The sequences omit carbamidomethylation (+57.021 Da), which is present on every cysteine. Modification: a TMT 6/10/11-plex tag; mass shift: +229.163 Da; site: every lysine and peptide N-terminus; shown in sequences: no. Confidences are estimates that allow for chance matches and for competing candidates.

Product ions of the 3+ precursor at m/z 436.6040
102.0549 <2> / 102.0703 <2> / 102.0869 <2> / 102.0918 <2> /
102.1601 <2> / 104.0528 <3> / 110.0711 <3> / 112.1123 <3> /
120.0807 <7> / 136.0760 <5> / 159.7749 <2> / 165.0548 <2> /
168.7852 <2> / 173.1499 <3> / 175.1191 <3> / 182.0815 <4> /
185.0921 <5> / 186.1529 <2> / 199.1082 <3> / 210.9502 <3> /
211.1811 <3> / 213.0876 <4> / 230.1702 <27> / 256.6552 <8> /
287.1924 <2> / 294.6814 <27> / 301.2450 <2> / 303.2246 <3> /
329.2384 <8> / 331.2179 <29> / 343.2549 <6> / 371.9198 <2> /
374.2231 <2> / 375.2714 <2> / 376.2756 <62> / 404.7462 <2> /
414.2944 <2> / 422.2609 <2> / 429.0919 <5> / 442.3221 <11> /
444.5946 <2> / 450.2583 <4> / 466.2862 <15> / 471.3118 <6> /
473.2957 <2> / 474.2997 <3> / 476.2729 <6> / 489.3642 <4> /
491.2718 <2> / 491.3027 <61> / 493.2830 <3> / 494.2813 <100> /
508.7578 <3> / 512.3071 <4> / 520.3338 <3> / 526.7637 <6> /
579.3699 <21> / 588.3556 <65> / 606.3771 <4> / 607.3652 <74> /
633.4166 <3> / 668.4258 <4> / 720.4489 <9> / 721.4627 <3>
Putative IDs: {"TYLLPDK": "99%"}
Mods: only the fixed ones
Elemental formula: C56[13C]8H104N10[15N]2O16
Intensity explained: 76%
Bond coverage: 6 of 6
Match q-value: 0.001
Stretches of unproven order: none
Assignments: immonium Y at 136.08, int(PD-CO) at 185.09, int(PD) at 213.09, cleaved tag at 230.17, y3++ at 294.68, a1 at 303.22, b1 at 331.22, y1 at 376.28, a2 at 466.29, y2-H2O at 473.30, b2-H2O at 476.27, y2 at 491.30, b2 at 494.28, a3 at 579.37, y3 at 588.36, b3 at 607.37, b4 at 720.45

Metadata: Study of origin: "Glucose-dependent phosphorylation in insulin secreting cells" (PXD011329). Sampled organism(s): Rattus norvegicus. Sample conditions: strain: INS-1E; material: cell lysate; medium: Krebs-Ringer bicarbonate HEPES buffer; multiplexed conditions: high glucose 16.7 mM and low glucose 2.5 mM at 5, 30 and 60 min. Digestion enzyme: trypsin. Instrument used: LTQ Orbitrap Elite.